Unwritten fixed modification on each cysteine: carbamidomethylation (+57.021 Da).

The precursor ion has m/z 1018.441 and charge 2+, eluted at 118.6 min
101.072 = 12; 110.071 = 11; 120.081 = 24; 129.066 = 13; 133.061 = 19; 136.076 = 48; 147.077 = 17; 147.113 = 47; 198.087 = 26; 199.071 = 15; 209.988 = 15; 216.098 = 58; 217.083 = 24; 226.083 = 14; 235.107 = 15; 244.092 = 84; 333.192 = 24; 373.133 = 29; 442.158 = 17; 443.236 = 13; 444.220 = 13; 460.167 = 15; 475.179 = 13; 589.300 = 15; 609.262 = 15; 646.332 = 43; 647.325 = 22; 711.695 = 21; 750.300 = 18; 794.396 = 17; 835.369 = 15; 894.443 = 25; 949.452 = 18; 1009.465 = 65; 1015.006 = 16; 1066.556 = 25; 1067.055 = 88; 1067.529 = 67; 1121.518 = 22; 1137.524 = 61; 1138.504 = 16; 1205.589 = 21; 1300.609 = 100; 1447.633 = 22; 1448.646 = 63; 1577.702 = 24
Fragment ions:
147.113,y1 +K
333.192,y2 +W
589.300,y4 +QQ
646.332,y5 +G
894.443,y7 +TF
1009.465,y8 +D
1137.524,y9 +Q
1300.609,y10 +Y
217.083,b2 +SE
460.167,b4 +N[Deamidated]Q
443.236,y3-H2O
444.220,y3-NH3
199.071,b2-H2O
442.158,b4-H2O
373.133,internal EN[Deamidated]Q
101.072,imm. Q
120.081,imm. F
136.076,imm. Y
Best hit: SEN[Deamidated]QEFYQDTFGQQWK (tentative); or SENQ[Deamidated]EFYQDTFGQQWK (doubtful); or SENQEFYQ[Deamidated]DTFGQQWK (doubtful)
Protein: Heterogeneous nuclear ribonucleoprotein Q (SYNCRIP, O60506); Residues: 608-623; Species: Homo sapiens

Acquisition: The sample was sourced from Homo sapiens. Conditions of this sample: method: Q Exactive, LC-MS/MS. Proteins were subjected to digestion with trypsin. Which fragmentation method? HCD.